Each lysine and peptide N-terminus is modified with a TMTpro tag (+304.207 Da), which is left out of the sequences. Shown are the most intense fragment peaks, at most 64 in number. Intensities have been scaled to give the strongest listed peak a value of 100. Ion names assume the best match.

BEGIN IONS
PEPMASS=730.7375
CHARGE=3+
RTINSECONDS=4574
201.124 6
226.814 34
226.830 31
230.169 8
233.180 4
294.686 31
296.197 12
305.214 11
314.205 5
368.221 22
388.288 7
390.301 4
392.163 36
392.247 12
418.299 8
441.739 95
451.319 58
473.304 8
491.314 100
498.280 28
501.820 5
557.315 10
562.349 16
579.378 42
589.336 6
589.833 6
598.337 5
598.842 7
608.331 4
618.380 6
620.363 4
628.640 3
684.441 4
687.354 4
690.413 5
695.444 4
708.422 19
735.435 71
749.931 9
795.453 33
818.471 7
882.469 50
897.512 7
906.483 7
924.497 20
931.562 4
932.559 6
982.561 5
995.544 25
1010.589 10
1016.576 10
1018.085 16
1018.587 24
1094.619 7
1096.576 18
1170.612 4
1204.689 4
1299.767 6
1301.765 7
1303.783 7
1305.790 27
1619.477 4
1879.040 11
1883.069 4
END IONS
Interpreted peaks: y1+ (451.319); y2+ (579.378); y3+ (708.422); y4+ (795.453); y5+ (924.497); y7+ (1096.576); b1+ (392.247); b2+ (491.314); b4+ (735.435); b5+ (882.469); b6+ (995.544); b7+ (1094.619); y2-NH3+ (562.349); y3-H2O+ (690.413); y5-H2O+ (906.483); b2-H2O+ (473.304); b5-CH4SO+ (818.471); b6-CH4SO+ (931.562); int. VT (201.124); int. LVT-H2O (296.197); int. LVT (314.205); int. PFM(ox) (392.163); whole tag (305.214)
Peptide call: SVPFM(ox)LVTAESEQK
Estimated probability: 99%
Formula: C85[13C]14H162N18[15N]4O30S | Theoretical neutral mass: 2189.1899 Da | Share of listed intensity explained: 53% | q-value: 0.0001 | Measured neutral mass: 2189.191 Da | Residues the ladder does not order: P3-F4, T8-A9

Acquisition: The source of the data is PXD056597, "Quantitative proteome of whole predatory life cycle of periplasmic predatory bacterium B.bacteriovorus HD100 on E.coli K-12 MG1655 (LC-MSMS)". Organism of origin: Bdellovibrio bacteriovorus HD100. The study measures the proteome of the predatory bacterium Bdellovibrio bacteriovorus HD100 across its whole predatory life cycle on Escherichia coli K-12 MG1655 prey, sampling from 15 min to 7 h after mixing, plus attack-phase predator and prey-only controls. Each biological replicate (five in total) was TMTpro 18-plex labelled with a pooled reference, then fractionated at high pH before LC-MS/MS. Enzyme used for proteolysis: trypsin. MS used: Orbitrap Fusion Lumos.